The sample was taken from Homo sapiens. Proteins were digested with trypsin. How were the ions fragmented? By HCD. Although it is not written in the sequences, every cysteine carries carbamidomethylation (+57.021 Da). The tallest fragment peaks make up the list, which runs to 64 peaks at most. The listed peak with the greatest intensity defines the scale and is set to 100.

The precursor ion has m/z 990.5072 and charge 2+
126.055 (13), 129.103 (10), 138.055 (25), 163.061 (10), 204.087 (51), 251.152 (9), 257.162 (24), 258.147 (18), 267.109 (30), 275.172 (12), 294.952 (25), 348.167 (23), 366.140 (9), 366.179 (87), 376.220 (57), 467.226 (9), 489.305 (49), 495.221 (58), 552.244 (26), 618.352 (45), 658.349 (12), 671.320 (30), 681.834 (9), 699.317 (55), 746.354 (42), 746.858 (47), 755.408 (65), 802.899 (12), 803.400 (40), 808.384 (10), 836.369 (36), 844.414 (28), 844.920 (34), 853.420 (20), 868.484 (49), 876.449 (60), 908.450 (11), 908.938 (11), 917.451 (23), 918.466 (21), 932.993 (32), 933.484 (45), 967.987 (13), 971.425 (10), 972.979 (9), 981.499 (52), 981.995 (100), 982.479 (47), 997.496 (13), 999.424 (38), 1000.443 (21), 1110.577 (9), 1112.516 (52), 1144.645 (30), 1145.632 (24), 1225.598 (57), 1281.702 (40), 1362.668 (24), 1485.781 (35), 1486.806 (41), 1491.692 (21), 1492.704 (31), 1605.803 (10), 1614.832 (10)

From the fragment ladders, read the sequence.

Charge 2+ and m/z 990.5072 put the neutral mass of the precursor at 1979.000 Da.

We read the y series from the C-terminus, starting from water plus a proton (19.018):
y2 275.172: +256.154 = a gap that could be K + Q
y3 376.220: +101.048 = T
y4 489.305: +113.085 = L/I
y5 618.352: +129.047 = E
y6 755.408: +137.056 = H
y7 868.484: +113.076 = L/I
y9 1144.645: +276.161 = a gap that could be L/I + Y
y10 1281.702: +137.057 = H
y12 1485.781: +204.079 = a gap that could be F + G
y13 1614.832: +129.051 = E
The last y ion falls 365.18 short of MH+, which corresponds to a gap of unknown composition

For the b series, read from the N-terminus and start from a proton (1.007):
b? 366.179: +365.172 = a gap of unknown composition
b? 495.221: +129.042 = E
b? 552.244: +57.023 = G
b? 699.317: +147.073 = F
b? 836.369: +137.052 = H
b? 999.424: +163.055 = Y
b? 1112.516: +113.092 = L/I
b? 1225.598: +113.082 = L/I
b? 1362.668: +137.070 = H
b? 1491.692: +129.024 = E

Reading, N- to C-terminus: <gap 365.172>EGFHYLLHELT<gap 256.154> (unresolved stretches are given as masses). Each L may be isoleucine.

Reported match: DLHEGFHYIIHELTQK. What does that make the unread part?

365.172 Da is DLH, whose residues add up to 365.170.
256.154 Da is QK, whose residues add up to 256.154.
Peptide mass: 1978.990 Da (calculated).

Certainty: almost certain, 99%
Matched peaks: 129.103 = y1-H2O | 251.152 = int LH | 257.162 = y2-H2O | 258.147 = y2-NH3 | 267.109 = int HE | 275.172 = y2 | 348.167 = b3-H2O | 366.179 = b3 | 376.220 = y3 | 467.226 = a4 | 489.305 = y4 | 495.221 = b4 | 552.244 = b5 | 618.352 = y5 | 671.320 = a6 | 681.834 = b11++ | 699.317 = b6 | 746.354 = b12++ | 746.858 = b12++ 13C | 755.408 = y6 | 802.899 = b13++ | 836.369 = b7 | 844.414 = b14-H2O++ | 844.920 = b14-H2O++ 13C | 853.420 = b14++ | 868.484 = y7 | 876.449 = y14++ | 908.450 = b15-H2O++ | 908.938 = b15-NH3++ | 917.451 = b15++ | 932.993 = y15++ | 981.499 = precursor-H2O++ | 981.995 = precursor-NH3++ | 999.424 = b8 | 1112.516 = b9 | 1144.645 = y9 | 1225.598 = b10 | 1281.702 = y10 | 1362.668 = b11 | 1485.781 = y12 | 1491.692 = b12 | 1492.704 = b12 13C | 1614.832 = y13